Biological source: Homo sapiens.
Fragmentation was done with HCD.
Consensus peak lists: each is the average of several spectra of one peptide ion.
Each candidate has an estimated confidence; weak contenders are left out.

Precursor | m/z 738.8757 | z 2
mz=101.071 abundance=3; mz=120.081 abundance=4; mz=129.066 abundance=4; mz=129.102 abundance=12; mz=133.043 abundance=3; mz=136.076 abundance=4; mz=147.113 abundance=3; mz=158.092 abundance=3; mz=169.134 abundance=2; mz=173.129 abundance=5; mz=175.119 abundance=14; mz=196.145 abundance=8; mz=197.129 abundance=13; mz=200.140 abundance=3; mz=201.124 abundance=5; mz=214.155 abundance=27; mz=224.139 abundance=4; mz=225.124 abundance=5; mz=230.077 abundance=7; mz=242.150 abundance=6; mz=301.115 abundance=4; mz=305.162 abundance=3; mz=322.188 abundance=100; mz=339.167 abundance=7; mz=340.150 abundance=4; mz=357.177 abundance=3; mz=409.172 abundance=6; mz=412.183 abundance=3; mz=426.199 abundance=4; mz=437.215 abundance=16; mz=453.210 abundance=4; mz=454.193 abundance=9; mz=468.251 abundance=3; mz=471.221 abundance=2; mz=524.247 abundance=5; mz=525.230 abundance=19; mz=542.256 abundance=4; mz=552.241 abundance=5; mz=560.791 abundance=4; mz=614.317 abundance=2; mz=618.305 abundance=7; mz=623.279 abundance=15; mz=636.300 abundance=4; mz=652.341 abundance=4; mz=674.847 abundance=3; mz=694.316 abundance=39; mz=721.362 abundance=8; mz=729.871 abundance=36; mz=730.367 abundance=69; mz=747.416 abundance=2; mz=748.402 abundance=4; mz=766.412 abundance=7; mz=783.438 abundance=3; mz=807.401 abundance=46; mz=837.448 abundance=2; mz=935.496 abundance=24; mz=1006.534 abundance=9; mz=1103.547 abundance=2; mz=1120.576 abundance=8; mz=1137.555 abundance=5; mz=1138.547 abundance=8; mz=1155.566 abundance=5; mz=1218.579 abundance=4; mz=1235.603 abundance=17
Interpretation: QIDNAKLAADDFR
Chance of being right: 99%
Elemental formula: C63H101N19O22
Share of listed intensity explained: 86%
Cleavages seen: 12 of 12
Fragment annotation: [(101.07, "a1+"), (120.08, "imm. F"), (158.09, "y1-NH3+"), (175.12, "y1+"), (200.14, "AK internal"), (214.16, "a2+"), (224.14, "b2-H2O+"), (225.12, "b2-NH3+"), (230.08, "DN internal"), (242.15, "b2+"), (301.12, "DNA internal"), (305.16, "y2-NH3+"), (322.19, "y2+"), (339.17, "b3-H2O+"), (340.15, "b3-NH3+"), (357.18, "b3+"), (437.22, "y3+"), (453.21, "b4-H2O+"), (454.19, "b4-NH3+"), (468.25, "y8++"), (471.22, "b4+"), (524.25, "b5-H2O+"), (525.23, "b5-NH3+"), (542.26, "b5+"), (552.24, "y4+"), (560.79, "y10++"), (618.31, "y11++"), (623.28, "y5+"), (652.34, "b6-H2O+"), (674.85, "y12++"), (694.32, "y6+"), (729.87, "parent-H2O++"), (730.37, "parent-NH3++"), (766.41, "b7-NH3+"), (783.44, "b7+"), (807.40, "y7+"), (837.45, "b8-NH3+"), (935.50, "y8+"), (1006.53, "y9+"), (1103.55, "y10-NH3+"), (1120.58, "y10+"), (1137.56, "b11-H2O+"), (1138.55, "b11-NH3+"), (1155.57, "b11+"), (1218.58, "y11-NH3+"), (1235.60, "y11+")]